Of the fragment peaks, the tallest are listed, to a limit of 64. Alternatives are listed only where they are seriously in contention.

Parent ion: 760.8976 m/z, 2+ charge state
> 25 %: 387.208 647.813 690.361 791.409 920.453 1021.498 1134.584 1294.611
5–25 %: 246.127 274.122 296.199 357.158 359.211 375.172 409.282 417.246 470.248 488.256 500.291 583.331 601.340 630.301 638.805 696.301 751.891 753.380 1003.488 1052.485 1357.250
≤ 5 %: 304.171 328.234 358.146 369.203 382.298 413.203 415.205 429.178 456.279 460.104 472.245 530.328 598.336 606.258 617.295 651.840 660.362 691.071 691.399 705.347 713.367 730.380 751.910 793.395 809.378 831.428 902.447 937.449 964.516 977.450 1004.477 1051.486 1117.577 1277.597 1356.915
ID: ILC[Carbamidomethyl]LTETC[Carbamidomethyl]LIER 50%; or LLC[Carbamidomethyl]LTETC[Carbamidomethyl]LIER 50%
The sequence fits with Ile and with Leu.
Neutral mass: 1519.781 Da
Annotation for the leading candidate: int(LC[Carbamidomethyl]-CO) 246.127, int(LC[Carbamidomethyl]) 274.122, int(C[Carbamidomethyl]LT-H2O) 357.158, a3 359.211, int(C[Carbamidomethyl]LT) 375.172, b3 387.208, y3 417.246, int(LC[Carbamidomethyl]LT) 488.256, b4 500.291, y4 530.328, b5-H2O 583.331, b5 601.340, y10-H2O++ 638.805, y10++ 647.813, y5 690.361, b6 730.380, precursor-H2O++ 751.891, y6 791.409, b7 831.428, y7-H2O 902.447, y7 920.453, y8-H2O 1003.488, y8-NH3 1004.477, y8 1021.498, y9 1134.584, y10-NH3 1277.597, y10 1294.611

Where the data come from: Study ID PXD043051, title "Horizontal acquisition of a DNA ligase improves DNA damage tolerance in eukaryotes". The sample originates from Adineta vaga. Recorded for this sample: material: whole animal soluble protein extract. Enzyme used for proteolysis: trypsin. MS instrument: timsTOF Pro.